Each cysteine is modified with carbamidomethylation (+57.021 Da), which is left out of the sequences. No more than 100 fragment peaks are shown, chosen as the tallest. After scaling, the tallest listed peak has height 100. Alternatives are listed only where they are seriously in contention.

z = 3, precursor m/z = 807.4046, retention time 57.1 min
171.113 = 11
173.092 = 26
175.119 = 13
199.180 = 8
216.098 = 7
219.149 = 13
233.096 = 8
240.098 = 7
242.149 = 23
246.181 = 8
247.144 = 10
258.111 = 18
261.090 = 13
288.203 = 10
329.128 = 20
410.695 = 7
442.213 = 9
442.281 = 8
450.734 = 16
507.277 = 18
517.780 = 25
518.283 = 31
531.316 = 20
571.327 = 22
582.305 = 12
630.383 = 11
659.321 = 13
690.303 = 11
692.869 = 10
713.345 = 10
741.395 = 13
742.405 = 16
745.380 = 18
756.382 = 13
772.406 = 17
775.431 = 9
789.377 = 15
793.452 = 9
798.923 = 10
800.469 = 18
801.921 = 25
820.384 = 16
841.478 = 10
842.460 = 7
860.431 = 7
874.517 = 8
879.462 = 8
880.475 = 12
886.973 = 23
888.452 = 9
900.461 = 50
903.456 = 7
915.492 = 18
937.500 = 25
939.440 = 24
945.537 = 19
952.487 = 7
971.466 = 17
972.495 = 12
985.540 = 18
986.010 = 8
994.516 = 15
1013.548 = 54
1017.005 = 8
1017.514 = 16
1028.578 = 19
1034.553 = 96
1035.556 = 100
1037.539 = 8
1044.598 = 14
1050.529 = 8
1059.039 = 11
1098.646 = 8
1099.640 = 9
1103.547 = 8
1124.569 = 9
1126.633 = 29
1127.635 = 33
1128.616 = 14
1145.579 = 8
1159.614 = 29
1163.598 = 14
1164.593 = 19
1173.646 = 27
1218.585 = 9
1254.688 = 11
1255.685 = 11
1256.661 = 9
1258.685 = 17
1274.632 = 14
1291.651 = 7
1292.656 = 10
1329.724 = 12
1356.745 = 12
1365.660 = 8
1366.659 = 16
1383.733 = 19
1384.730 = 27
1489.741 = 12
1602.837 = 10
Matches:
  QAMESTGILCAVMLDTKGPEIR [99%]
Molecular formula: C101H174N28O34S3 | Matched intensity: 17% | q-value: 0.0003 | Observed mass: 2419.192 Da | Residues whose order the peaks leave open: Q1-S5, G7-I8, T16-K17, G18-E20
Ions assigned: {"175.12": "y1", "288.20": "y2", "571.33": "y5", "800.47": "y7", "915.49": "y8", "1028.58": "y9", "1159.61": "y10", "1258.69": "y11", "1329.72": "y12", "1489.74": "y13", "745.38": "y13(2+)", "1602.84": "y14", "801.92": "y14(2+)", "886.97": "y16(2+)", "937.50": "y17(2+)", "972.50": "y18-NH3(2+)"}

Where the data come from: The protease used was trypsin. The measurements were made on Q Exactive HF.